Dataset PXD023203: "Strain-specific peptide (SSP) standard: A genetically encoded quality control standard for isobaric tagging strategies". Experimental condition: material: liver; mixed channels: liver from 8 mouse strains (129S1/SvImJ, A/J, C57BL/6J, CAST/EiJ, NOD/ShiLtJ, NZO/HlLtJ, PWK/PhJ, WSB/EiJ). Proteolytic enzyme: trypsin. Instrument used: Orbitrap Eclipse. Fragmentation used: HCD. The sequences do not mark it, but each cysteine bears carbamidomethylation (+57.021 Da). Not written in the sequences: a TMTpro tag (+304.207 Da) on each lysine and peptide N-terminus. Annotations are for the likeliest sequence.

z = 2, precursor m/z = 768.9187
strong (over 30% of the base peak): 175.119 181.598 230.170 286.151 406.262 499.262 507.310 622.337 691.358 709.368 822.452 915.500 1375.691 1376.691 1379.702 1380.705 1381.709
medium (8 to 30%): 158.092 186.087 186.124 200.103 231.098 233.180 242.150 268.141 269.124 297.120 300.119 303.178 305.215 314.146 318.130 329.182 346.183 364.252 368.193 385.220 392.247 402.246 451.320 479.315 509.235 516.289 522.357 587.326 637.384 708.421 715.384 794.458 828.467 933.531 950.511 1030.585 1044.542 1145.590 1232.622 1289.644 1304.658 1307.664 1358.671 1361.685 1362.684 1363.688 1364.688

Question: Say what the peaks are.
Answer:
175.12 y1
303.18 y2
402.25 y3
516.29 y4
587.33 y5
715.38 y6
828.47 y7
915.50 y8
1044.54 y9
1145.59 y10
392.25 b1
622.34 b3
709.37 b4
822.45 b5
950.51 b6
158.09 y1-NH3
286.15 y2-NH3
385.22 y3-NH3
499.26 y4-NH3
691.36 b4-H2O
364.25 a1
794.46 a5
300.12 internal TES-H2O
314.15 internal QAN
318.13 internal TES
329.18 internal SLQ
305.22 tag ion

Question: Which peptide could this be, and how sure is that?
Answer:
- STESLQANVQR - 99%

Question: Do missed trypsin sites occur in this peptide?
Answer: It has none.

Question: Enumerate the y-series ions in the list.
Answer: y1, y2, y3, y4, y5, y6, y7, y8, y9 and y10.

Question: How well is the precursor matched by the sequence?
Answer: Referenced to the computed m/z of 768.9187, the error is 0.0 ppm.